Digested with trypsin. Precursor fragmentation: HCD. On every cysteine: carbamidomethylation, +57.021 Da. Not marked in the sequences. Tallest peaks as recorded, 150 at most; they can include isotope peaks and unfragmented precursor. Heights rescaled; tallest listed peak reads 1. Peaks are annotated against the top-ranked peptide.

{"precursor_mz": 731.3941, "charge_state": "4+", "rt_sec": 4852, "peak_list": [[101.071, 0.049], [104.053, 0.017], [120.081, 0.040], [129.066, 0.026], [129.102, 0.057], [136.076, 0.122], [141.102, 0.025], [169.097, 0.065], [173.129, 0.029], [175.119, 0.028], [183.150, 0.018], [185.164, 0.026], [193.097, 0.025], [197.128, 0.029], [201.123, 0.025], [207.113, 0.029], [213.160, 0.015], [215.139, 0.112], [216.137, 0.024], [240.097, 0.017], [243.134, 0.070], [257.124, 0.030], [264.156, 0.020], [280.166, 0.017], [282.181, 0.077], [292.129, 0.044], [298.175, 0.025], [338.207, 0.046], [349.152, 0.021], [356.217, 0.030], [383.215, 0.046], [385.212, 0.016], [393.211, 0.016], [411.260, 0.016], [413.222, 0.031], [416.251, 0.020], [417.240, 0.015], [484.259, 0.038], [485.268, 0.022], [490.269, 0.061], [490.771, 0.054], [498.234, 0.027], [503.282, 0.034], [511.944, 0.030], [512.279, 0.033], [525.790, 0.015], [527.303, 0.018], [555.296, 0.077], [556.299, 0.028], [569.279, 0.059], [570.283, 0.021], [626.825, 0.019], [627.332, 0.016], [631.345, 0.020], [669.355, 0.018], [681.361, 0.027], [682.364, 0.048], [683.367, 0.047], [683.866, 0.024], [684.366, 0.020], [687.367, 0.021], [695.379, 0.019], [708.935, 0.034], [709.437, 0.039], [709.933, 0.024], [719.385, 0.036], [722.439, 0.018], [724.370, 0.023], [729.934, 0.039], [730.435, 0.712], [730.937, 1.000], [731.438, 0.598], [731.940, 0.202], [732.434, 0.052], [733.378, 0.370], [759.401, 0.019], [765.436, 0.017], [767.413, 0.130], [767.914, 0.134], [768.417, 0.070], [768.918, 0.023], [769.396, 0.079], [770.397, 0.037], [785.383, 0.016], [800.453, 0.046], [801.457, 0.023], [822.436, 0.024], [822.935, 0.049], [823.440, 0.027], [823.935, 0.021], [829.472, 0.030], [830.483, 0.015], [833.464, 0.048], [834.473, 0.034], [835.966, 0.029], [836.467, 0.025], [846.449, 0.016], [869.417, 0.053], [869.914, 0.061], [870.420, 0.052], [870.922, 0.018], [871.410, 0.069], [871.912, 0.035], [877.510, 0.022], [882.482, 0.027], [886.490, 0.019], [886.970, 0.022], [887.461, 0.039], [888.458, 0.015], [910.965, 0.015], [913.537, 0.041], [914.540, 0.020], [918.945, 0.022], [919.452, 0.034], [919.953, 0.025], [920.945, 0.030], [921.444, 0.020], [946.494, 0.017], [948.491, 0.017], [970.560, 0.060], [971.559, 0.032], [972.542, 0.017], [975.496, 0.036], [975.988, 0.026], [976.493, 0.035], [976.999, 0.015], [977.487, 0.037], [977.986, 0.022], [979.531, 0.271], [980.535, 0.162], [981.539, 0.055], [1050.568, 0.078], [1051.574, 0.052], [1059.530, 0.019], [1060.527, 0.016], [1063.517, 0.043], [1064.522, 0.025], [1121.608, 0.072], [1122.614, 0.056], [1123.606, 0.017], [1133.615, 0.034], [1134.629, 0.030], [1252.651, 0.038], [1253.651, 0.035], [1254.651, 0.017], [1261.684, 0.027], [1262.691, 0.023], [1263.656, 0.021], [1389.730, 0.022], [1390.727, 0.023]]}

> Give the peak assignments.
101.07: Q immonium; 104.05: M immonium; 136.08: Y immonium; 175.12: y1; 216.14: b2; 280.17: internal LSP-H2O; 282.18: internal PAL; 298.18: internal LSP; 349.15: internal GYQ; 383.22: y3; 385.21: internal SLSP; 411.26: internal PSLL; 413.22: internal PALM; 416.25: b4; 484.26: internal PALMA; 490.27: y9²⁺; 490.77: y9²⁺ 13C; 503.28: b5; 511.94: y15³⁺; 512.28: y15³⁺ 13C; 525.79: y10²⁺; 555.30: internal PALMAA; 556.30: internal PALMAA 13C; 569.28: y5; 570.28: y5 13C; 626.83: y12²⁺; 627.33: y12²⁺ 13C; 631.35: b12²⁺; 669.36: b7-H2O; 682.36: y6; 687.37: b7; 695.38: b13²⁺; 767.41: y15²⁺; 767.91: y15²⁺ 13C; 768.42: y15²⁺ 13C2; 768.92: y15²⁺ 13C3; 769.40: y7; 770.40: y7 13C; 800.45: b8; 801.46: b8 13C; 822.44: y16-H2O²⁺; 822.94: y16-NH3²⁺; 823.44: y16-NH3²⁺ 13C; 823.94: y16-NH3²⁺ 13C2; 835.97: b16²⁺; 836.47: b16²⁺ 13C; 882.48: y8; 886.97: y17-NH3²⁺; 913.54: b9; 914.54: b9 13C; 970.56: b10; 971.56: b10 13C; 979.53: y9; 980.54: y9 13C; 981.54: y9 13C2; 1050.57: y10; 1051.57: y10 13C; 1121.61: y11; 1122.61: y11 13C; 1133.62: b11; 1252.65: y12; 1253.65: y12 13C; 1254.65: y12 13C2; 1261.68: b12; 1262.69: b12 13C; 1389.73: b13; 1390.73: b13 13C

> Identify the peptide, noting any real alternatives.
SKSLSPSLLGYQQPALMAAPLSLADAHR (very strong)

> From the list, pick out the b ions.
b2, b4, b5, b7, b8, b9, b10, b11, b12, b13 and b16.

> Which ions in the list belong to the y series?
y1, y3, y5, y6, y7, y8, y9, y10, y11, y12 and y15.

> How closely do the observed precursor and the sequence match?
Using the theoretical m/z of 731.3931, one obtains an error of +1.4 ppm.

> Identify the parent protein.
Nuclear factor of activated T-cells, cytoplasmic 2 (NFATC2, Q13469), residues 755 to 782.